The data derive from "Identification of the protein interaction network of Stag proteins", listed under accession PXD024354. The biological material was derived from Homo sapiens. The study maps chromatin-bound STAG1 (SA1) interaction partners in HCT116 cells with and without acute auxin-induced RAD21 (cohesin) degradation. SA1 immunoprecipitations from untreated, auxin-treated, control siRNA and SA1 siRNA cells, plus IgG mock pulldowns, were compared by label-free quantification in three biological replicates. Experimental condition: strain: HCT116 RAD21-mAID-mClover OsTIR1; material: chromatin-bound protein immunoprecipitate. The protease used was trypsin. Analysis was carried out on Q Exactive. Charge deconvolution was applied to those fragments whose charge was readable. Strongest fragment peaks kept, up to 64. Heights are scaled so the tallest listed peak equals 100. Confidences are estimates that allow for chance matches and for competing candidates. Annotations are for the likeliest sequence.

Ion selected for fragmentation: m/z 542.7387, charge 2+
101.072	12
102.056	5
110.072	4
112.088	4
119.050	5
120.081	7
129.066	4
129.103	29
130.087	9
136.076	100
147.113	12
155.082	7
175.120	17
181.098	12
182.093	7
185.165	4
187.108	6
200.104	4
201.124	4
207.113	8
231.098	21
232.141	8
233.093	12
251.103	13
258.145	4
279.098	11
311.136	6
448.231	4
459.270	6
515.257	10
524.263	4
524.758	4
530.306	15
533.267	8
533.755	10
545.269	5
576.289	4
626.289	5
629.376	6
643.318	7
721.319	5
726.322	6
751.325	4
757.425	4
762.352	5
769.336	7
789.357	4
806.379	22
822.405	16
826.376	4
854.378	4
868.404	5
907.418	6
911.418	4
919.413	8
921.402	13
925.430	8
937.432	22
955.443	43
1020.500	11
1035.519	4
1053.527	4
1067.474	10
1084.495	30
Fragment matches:
- 231.098: y2 +PD
- 515.257: y4 +RQ
- 643.318: y5 +Q
- 806.379: y6 +Y
- 921.402: y7 +D
- 279.098: b2 +YD
- 726.322: b5 +YQR
- 854.378: b6 +Q
- 626.289: y5-NH3
- 789.357: y6-NH3
- 251.103: a2
- 448.231: internal YQR
- 576.289: internal YQRQ
- 101.072: Imm-Q
- 112.088: Imm-R-NH3
- 136.076: Imm-Y
Ranked matches:
#1 YDYQRQPD (confident)
Modified residues: none; Elemental formula: C47H65N13O17; Bond coverage: 6 of 7; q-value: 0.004; Protein match: Dolichyl-diphosphooligosaccharide--protein glycosyltransferase subunit 1 (RPN1, P04843); Residues: 264-271; Organism: Homo sapiens; Neutral mass: 1083.463 Da; Termini: one end was not made by the enzyme; Residues whose order the peaks leave open: P7-D8